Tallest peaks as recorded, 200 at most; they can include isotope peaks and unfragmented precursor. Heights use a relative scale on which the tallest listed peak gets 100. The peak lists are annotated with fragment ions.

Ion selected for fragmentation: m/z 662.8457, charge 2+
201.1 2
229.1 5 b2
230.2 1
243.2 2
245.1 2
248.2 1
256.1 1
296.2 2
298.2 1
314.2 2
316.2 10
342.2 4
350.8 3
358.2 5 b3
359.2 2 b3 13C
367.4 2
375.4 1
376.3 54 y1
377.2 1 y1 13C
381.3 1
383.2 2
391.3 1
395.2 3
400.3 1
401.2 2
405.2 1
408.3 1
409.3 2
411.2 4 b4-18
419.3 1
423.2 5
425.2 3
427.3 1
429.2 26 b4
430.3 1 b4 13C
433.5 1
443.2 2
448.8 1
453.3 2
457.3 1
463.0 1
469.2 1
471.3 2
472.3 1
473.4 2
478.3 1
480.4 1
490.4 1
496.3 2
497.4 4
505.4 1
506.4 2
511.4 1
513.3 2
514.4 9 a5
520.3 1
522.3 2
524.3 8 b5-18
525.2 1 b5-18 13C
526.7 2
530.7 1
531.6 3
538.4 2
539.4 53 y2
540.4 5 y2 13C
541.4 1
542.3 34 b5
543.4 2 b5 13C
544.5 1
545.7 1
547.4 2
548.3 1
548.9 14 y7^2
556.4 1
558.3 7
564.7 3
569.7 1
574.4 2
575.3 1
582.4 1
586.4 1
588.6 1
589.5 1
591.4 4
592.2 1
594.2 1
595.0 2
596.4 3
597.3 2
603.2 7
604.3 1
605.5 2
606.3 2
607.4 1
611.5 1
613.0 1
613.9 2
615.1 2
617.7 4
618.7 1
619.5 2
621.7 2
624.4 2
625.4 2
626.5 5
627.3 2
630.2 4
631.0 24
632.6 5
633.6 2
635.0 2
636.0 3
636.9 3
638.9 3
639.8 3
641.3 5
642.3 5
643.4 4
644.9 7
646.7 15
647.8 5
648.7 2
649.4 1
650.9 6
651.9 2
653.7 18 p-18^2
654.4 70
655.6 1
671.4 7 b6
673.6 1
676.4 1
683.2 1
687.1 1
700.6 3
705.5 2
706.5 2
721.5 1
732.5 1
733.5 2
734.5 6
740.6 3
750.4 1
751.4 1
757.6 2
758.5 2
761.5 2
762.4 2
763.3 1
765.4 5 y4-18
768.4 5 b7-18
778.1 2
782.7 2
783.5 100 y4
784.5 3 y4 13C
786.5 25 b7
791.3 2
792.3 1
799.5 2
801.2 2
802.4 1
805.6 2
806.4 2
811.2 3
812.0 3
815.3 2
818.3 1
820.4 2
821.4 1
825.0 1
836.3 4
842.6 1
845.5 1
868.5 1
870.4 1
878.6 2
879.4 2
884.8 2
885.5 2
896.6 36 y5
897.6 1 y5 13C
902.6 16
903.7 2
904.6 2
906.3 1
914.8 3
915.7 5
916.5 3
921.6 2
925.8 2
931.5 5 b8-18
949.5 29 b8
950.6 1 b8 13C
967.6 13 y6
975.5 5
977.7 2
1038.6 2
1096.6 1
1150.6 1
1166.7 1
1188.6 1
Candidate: LDEALEDYK[TMT6plex]
How sure: very high
Mods: a TMT 6/10/11-plex tag on K9
Formula: C56[13C]4H94N11[15N]O21
Theoretical neutral mass: 1323.6761 Da
Intensity explained: 50%
Bonds covered: 7 of 8
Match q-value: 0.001
Order taken from the database: L1-D2

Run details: The material is from Homo sapiens. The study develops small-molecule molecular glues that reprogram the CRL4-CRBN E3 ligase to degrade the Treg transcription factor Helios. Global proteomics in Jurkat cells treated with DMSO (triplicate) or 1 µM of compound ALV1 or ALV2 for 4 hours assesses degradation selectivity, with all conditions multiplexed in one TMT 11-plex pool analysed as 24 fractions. The sample: run type: fraction series; strain: Jurkat; material: cells; health: T-cell acute lymphoblastic leukemia cell line; time: 4 hours; tmt channels: vehicle (DMSO) x3, ALV1 1 µM, ALV2 1 µM; fraction: 11. The proteins had been digested by trypsin. Mass spectrometer Orbitrap Fusion Lumos, fragmentation CID. Low-resolution MS/MS; allow 0.5 m/z on fragment masses.